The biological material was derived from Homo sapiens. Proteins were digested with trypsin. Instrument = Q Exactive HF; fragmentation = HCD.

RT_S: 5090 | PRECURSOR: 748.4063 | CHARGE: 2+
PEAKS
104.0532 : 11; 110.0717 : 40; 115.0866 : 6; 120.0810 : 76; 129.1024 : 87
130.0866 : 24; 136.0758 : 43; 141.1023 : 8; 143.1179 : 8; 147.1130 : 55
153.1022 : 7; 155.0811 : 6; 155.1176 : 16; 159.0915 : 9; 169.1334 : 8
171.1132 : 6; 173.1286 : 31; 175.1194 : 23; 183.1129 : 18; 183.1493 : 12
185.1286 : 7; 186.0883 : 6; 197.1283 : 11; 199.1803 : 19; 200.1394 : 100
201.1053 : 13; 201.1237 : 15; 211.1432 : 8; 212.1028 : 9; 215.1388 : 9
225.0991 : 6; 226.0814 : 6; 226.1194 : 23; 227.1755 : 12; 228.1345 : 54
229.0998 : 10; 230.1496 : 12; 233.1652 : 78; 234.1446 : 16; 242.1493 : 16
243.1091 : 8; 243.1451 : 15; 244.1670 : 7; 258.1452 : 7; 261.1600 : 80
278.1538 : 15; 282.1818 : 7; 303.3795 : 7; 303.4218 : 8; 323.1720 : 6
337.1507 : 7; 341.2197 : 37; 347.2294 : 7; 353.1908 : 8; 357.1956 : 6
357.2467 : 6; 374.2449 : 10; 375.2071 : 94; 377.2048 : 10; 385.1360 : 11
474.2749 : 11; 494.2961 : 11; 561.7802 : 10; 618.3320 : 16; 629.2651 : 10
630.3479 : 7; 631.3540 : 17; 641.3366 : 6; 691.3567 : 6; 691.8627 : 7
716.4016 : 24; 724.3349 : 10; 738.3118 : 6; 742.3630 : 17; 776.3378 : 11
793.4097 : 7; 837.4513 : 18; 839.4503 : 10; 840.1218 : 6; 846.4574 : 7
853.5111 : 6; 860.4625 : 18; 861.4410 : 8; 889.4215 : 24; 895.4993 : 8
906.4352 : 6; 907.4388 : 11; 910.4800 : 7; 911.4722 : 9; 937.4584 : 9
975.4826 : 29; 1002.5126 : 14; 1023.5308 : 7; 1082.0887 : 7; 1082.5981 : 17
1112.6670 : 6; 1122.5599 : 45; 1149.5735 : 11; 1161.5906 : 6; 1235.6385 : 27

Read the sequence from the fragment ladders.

The uncharged mass of the precursor at m/z 748.4063 (2+) is 1494.798 Da.

y ions read from the C-terminal end; the starting point is water plus a proton (19.018):
y1 147.1130: +128.0952 = K
y2 234.1446: +87.0316 = S
y3 347.2294: +113.0848 = L/I
y4 494.2961: +147.0667 = F
y5 631.3540: +137.0579 = H
y7 860.4625: +229.1085 = possibly Q + T
y8 975.4826: +115.0201 = D
y9 1122.5599: +147.0773 = F
y10 1235.6385: +113.0786 = L/I
Gap from the last y ion to MH+: 260.17 = possibly F + L/I

The b ladder begins at 1.007 (a proton) and is read from the N-terminus:
b2 261.1600: +260.1527 = possibly F + L/I
b3 374.2449: +113.0849 = L/I
b? 1002.5126: +628.2677 = residues not identified by this step
b? 1149.5735: +147.0609 = F
MH+ minus water minus the last b ion: 328.22 = residues not identified by this step

From these steps alone: <260.1527>LFD<229.1085>HFLSK. I and L are not distinguished.

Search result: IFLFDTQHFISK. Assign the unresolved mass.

260.1527 Da is IF, whose residues add up to 260.152.
229.1085 Da is TQ, whose residues add up to 229.106.
The whole peptide comes to 1494.787 Da, against 1494.798 measured.

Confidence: almost certain
Assigned peaks: 147.11 [y1 +K] | 234.14 [y2 +S] | 347.23 [y3 +I] | 494.30 [y4 +F] | 631.35 [y5 +H] | 860.46 [y7 +TQ] | 975.48 [y8 +D] | 1122.56 [y9 +F] | 561.78 [y9++] | 1235.64 [y10 +L] | 618.33 [y10++] | 691.86 [y11++ +F] | 261.16 [b2 +IF] | 374.24 [b3 +L] | 1002.51 [b8] | 1149.57 [b9 +F] | 129.10 [y1-H2O] | 130.09 [y1-NH3] | 243.15 [b2-H2O] | 233.17 [a2] | 110.07 [imm. H] | 120.08 [imm. F]